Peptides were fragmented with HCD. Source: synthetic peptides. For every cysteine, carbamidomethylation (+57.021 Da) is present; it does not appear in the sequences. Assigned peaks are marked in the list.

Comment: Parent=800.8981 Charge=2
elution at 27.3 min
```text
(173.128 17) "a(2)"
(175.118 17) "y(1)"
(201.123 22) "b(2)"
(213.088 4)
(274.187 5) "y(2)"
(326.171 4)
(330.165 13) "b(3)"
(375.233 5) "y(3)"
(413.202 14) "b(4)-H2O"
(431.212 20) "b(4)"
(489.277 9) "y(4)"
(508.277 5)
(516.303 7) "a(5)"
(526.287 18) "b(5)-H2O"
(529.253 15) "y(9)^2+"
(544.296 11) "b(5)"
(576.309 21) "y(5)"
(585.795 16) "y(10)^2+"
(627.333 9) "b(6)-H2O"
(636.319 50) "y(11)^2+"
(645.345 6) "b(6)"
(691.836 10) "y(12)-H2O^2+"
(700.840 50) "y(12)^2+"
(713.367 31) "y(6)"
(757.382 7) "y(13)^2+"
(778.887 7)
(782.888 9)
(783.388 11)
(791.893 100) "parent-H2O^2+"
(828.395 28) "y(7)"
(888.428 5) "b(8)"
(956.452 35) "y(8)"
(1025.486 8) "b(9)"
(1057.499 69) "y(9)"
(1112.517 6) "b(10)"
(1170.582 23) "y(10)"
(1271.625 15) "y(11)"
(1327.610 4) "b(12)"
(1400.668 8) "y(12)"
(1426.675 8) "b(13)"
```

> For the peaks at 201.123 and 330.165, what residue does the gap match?
The spacing comes out at 129.042. That corresponds to glutamate (E), residue mass 129.043.

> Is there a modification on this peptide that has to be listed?
No, none to report.

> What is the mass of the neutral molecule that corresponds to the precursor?
The calculation (m/z − 1.00728) × 2 returns 1599.782 Da.

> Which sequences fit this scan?
#1 SLETLTQDHSNTVR, 0.99

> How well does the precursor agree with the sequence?
Using the theoretical m/z of 800.8999, one obtains an error of -2.3 ppm.

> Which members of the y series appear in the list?
y1, y2, y3, y4, y5, y6, y7, y8, y9, y10, y11, y12 and y13.

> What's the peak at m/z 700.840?
Identity of m/z 700.840: y(12)^2+ - the last 12 residues (ETLTQDHSNTVR), charge 2+.